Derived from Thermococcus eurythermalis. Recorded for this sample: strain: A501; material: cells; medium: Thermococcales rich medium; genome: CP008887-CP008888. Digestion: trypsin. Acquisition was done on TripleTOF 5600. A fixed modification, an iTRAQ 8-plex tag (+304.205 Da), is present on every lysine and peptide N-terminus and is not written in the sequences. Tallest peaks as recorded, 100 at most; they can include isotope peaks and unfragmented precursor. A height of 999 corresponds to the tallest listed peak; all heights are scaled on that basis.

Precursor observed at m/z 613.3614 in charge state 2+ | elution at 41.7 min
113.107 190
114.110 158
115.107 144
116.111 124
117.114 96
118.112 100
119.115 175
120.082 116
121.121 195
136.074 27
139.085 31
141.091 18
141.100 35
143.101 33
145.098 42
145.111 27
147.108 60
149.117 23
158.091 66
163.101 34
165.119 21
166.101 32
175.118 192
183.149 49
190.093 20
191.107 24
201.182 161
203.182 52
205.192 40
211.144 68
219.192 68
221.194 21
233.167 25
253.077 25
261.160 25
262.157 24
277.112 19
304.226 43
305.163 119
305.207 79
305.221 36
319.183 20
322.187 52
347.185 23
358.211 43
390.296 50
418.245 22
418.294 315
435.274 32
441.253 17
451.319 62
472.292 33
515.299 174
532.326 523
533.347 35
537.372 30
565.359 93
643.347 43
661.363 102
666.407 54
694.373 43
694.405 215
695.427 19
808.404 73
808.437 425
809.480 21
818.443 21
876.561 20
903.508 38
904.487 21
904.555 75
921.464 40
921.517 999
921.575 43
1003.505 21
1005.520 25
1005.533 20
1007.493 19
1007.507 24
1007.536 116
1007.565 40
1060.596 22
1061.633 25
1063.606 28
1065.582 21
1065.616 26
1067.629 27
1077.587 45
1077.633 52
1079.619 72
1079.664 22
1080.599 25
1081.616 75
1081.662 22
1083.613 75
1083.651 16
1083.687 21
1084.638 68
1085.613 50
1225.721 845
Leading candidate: LFEPLFR
Certainty: secure
Protein: NADH dehydrogenase (TEU_08455, A0A097QV54)
Observed mass: 1224.708 Da
Stretches of unproven order: none
Fragment ions:
| m/z | ion |
|---|---|
| 113.107 | reporter |
| 114.110 | reporter |
| 115.107 | reporter |
| 116.111 | reporter |
| 117.114 | reporter |
| 118.112 | reporter |
| 119.115 | reporter |
| 121.121 | reporter |
| 158.091 | y1-17 |
| 175.118 | y1 |
| 305.163 | y2-17 |
| 322.187 | y2 |
| 358.211 | internal PLF |
| 390.296 | a1 |
| 418.245 | y3-17 |
| 418.294 | b1 |
| 435.274 | y3 |
| 515.299 | y4-17 |
| 532.326 | y4 |
| 537.372 | a2 |
| 565.359 | b2 |
| 643.347 | y5-18 |
| 661.363 | y5 |
| 666.407 | a3 |
| 694.405 | b3 |
| 808.437 | y6 |
| 904.555 | b5 |
| 1225.721 | p |